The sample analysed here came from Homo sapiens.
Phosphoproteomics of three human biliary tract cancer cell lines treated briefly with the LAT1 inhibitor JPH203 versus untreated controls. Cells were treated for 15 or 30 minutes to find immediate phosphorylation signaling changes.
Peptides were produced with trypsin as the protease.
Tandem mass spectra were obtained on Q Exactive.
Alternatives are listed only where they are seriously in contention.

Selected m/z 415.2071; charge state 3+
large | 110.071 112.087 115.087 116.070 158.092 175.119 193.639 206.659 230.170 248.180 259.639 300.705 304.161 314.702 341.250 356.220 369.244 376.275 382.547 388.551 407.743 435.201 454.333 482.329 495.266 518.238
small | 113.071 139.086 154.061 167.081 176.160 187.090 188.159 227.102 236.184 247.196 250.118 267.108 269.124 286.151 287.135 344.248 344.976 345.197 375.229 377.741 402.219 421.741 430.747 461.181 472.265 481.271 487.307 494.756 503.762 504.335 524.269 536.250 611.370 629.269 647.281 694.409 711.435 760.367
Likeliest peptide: [+229.1629]-RLET[+79.9663]MER
Probability: 0.99
Also possible: none
Elemental formula: C45[13C]4H88N14[15N]O18PS
Protein match: Isoform 4 of Citron Rho-interacting kinase (CIT, O14578-4)
Species: Homo sapiens
Neutral mass: 1242.599 Da
Order taken from the database: L2-E3
Fragment assignments:
112.087 Imm-R-NH3
158.092 y1-NH3
175.119 y1
193.639 b1++
230.170 cleaved tag
286.151 y2-H2O
287.135 y2-NH3
304.161 y2
314.702 b3++
356.220 b4-H3PO4++
382.547 parent-H3PO4+++
421.741 b5-H3PO4++
435.201 y3
482.329 b2-NH3
518.238 y4-H3PO4
611.370 b3-NH3
647.281 y5-H3PO4
711.435 b4-H3PO4
760.367 y6-H3PO4